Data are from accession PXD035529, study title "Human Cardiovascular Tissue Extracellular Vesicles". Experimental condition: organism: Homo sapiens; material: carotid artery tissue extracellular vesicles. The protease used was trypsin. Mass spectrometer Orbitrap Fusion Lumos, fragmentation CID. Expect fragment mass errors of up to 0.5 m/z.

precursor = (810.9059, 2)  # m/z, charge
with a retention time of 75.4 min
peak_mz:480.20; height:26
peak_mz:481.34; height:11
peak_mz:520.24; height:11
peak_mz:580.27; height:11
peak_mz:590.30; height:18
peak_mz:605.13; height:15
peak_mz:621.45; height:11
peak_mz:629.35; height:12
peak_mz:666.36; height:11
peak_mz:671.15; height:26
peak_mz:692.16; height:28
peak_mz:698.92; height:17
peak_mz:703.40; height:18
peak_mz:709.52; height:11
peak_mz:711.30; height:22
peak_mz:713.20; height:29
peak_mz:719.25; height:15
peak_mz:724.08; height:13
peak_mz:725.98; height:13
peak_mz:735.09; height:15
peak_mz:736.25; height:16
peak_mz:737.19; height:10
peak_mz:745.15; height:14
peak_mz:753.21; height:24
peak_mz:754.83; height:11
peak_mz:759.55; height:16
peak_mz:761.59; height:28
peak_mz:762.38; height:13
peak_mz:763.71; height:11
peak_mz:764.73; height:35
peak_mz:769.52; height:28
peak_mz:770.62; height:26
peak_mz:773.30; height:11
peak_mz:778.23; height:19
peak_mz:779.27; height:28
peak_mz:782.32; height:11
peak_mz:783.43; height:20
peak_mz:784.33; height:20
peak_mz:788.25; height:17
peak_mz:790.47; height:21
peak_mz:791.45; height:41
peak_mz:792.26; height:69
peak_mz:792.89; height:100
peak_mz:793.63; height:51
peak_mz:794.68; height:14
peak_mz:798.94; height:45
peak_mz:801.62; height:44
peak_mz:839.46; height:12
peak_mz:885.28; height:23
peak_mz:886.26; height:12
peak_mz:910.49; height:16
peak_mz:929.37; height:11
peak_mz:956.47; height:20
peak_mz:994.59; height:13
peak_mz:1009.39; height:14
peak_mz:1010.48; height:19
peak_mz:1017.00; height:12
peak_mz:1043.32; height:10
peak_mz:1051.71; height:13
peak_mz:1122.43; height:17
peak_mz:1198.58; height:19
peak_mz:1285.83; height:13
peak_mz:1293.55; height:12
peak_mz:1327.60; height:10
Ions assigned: 480.20 (y4), 692.16 (y6), 839.46 (y7), 910.49 (y8), 1009.39 (y9), 1122.43 (y10), 1285.83 (y11), 711.30 (b6), 782.32 (b7), 929.37 (b8), 1198.58 (b11), 1327.60 (b12), 801.62 (precursor-H2O^2+), 481.34 (y4 isotope)
Rank 1: M(ox)STYLVAFIVGEM(ox)K, 0.99
PTMs: oxidation on M1 and oxidation on M13 | Elemental formula: C73H117N15O22S2 | Calculated mass: 1619.7939 Da | Error: +2.1 ppm | Intensity explained: 19% | Bonds covered: 9 of 13 | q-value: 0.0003 | From protein: Leucyl-cystinyl aminopeptidase (LNPEP, Q9UIQ6) | Position in protein: 354-367 | Species: Homo sapiens | Observed mass: 1619.797 Da